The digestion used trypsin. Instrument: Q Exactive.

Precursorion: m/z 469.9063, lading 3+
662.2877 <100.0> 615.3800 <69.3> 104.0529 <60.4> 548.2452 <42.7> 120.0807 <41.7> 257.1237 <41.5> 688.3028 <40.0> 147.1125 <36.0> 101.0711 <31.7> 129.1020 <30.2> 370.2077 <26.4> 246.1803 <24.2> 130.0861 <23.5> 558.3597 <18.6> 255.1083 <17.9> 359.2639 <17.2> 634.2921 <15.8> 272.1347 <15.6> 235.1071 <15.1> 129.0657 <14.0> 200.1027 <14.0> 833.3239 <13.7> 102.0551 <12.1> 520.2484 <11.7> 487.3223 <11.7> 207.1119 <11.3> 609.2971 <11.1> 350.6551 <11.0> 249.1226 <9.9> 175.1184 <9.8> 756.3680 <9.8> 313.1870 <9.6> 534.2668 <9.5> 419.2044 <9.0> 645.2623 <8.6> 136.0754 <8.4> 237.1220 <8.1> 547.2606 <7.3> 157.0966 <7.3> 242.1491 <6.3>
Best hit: DRFENMGAQLVK
Reliability: 99%
Modified residues: none | Precursor error: -0.4 ppm | Bonds covered: 10 of 11 | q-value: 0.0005 | Precursor neutral mass: 1406.697 Da | Order taken from the database: D1-R2
Identified fragments: 147.1125: y1, 246.1803: y2, 359.2639: y3, 487.3223: y4, 558.3597: y5, 615.3800: y6, 272.1347: b2, 419.2044: b3, 548.2452: b4, 662.2877: b5, 129.1020: y1-H2O, 130.0861: y1-NH3, 255.1083: b2-NH3, 645.2623: b5-NH3, 833.3239: b7-NH3, 520.2484: a4, 634.2921: a5, 129.0657: internal GA, 200.1027: internal AQ, 242.1491: internal QL, 257.1237: internal GAQ, 313.1870: internal AQL, 370.2077: internal GAQL, 547.2606: internal RFEN, 101.0711: Imm-Q, 102.0551: Imm-E, 104.0529: Imm-M, 120.0807: Imm-F